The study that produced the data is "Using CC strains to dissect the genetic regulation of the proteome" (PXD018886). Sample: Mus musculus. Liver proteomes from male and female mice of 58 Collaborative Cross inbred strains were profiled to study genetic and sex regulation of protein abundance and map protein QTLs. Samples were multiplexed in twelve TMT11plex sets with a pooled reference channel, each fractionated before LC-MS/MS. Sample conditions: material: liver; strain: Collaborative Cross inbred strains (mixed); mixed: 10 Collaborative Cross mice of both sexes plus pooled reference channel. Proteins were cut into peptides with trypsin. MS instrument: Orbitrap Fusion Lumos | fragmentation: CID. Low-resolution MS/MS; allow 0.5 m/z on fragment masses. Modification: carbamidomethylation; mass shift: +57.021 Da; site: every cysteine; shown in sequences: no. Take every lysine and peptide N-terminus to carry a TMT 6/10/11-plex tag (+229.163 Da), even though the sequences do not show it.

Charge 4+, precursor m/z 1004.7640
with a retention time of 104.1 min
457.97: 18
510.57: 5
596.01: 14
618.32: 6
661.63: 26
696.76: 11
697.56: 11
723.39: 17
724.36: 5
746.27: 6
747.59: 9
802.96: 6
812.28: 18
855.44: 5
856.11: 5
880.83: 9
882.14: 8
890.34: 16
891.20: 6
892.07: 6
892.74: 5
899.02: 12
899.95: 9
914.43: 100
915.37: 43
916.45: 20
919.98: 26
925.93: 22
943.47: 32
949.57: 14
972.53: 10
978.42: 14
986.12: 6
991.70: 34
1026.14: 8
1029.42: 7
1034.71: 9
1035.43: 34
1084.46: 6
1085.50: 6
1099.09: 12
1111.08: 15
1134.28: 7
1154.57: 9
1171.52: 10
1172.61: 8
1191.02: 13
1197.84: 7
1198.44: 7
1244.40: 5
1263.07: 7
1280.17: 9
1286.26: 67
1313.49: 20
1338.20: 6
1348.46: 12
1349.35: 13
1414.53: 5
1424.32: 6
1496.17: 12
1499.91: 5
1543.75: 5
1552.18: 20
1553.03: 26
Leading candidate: HLGWPQAGNMATESSPLTTHVLDTASGLPAQGLCLR [90%]
Formula: C171[13C]4H280N49[15N]O54S2 | Theoretical neutral mass: 4015.0247 Da | Precursor mass error: +0.5 ppm | Matched intensity: 41% | Cleavages seen: 13 of 35 | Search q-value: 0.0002 | From protein: 5-hydroxyisourate hydrolase (Urah, A0A0A0MQC3) | Location: 15-50 | Measured neutral mass: 4015.027 Da
Identified fragments:
y8++ 457.97
b9++ 596.01
y5 618.32
b10++ 661.63
b11++ 696.76
b4 723.39
b4 13C 724.36
y6 746.27
b12++ 747.59
b13++ 812.28
b14++ 855.44
b15++ 899.02
y8 914.43
y8 13C 915.37
b26+++ 978.42
y10 1084.46
y21++ 1111.08
y11-NH3 or y22++ 1154.57
y11 1171.52
y23++ 1197.84
y26++ 1348.46
b28++ 1552.18